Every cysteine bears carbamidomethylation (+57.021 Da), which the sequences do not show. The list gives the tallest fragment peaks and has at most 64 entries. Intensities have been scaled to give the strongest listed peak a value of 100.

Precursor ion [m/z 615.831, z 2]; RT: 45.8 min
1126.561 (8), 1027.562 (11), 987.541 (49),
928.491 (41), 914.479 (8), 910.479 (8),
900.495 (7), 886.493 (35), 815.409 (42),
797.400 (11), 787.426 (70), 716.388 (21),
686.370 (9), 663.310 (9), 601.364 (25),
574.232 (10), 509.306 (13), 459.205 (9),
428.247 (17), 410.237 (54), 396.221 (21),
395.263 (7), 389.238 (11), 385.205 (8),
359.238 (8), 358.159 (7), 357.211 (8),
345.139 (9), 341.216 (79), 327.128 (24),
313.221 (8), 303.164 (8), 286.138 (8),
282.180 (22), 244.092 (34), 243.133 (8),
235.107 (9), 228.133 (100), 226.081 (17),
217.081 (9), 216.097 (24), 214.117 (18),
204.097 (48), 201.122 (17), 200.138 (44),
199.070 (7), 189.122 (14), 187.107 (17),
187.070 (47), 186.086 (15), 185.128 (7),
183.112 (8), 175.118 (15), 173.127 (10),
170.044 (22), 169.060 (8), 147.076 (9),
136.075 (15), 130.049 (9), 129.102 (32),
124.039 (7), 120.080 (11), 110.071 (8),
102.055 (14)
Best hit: IKDLTDEIVNA (secure, 99%)
Modifications: none
Molecular formula: C53H91N13O20
Theoretical neutral mass: 1229.6503 Da
Explained intensity: 22%
Bond coverage: 5 of 10
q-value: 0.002
Precursor neutral mass: 1229.647 Da
Cleavage: one end was not made by the enzyme
Order not shown by the fragments: I1-D3, L4-D6, N10-A11
Marked peaks:
m/z 102.055: immonium E
m/z 186.086: y2-H2O
m/z 187.070: y2-NH3
m/z 204.097: y2
m/z 286.138: y3-NH3
m/z 303.164: y3
m/z 357.211: b3
m/z 686.370: b6
m/z 797.400: b7-H2O
m/z 815.409: b7
m/z 900.495: a8
m/z 910.479: b8-H2O
m/z 928.491: b8
m/z 1027.562: b9

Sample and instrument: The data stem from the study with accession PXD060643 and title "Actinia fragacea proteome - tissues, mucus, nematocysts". The sample derives from Actinia fragacea. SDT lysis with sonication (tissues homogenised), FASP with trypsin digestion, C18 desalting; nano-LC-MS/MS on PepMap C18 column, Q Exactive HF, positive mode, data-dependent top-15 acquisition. Sample conditions: extract: SDT buffer protein extract, trypsin digest. The peptides come from proteins digested with trypsin. Acquisition: HCD on Q Exactive HF.